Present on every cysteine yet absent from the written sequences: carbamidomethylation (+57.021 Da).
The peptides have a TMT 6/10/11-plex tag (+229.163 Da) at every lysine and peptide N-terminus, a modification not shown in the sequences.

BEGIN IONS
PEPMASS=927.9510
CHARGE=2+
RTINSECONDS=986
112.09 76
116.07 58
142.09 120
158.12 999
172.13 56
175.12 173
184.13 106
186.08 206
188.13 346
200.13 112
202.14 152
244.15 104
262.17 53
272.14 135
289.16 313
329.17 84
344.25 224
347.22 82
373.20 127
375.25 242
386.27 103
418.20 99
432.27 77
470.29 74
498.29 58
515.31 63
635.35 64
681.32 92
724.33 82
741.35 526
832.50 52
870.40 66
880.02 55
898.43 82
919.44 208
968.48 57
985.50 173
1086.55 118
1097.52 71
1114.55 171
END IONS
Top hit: REHFGEEPPEENR 0.99
Monoisotopic mass: 1853.8859 Da; Error: +0.8 ppm; Share of listed intensity explained: 42%; Cleavages seen: 7 of 12; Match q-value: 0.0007; From protein: Ryanodine receptor 1 (Ryr1, E9PZQ0); Order not fixed by the main ion series: H3-E6, P8-E10
Ion assignments: 175.12 y1 +R | 289.16 y2 +N | 418.20 y3 +E | 741.35 y6 +PPE | 870.40 y7 +E | 386.27 b1 +R | 515.31 b2 +E | 985.50 b6 | 1114.55 b7 +E | 272.14 y2-NH3 | 724.33 y6-NH3 | 498.29 b2-NH3 | 635.35 b3-NH3 | 968.48 b6-NH3 | 1097.52 b7-NH3 | 1086.55 a7 | 919.44 precursor-NH3++ | 112.09 Imm-R-NH3

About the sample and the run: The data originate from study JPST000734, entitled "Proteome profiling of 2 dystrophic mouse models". This one is from Mus musculus. Recorded for this sample: strain: C57BL/6 background; material: tibialis anterior muscle; health: mixed: healthy and Duchenne muscular dystrophy models; time: 16 weeks of age; multiplexed genotypes: wild type, mdx, mdx52 (3 mice each); fraction: IEF fraction 57. The digesting enzyme was trypsin. The peptide ions were fragmented by HCD; the mass spectrometer was Q Exactive.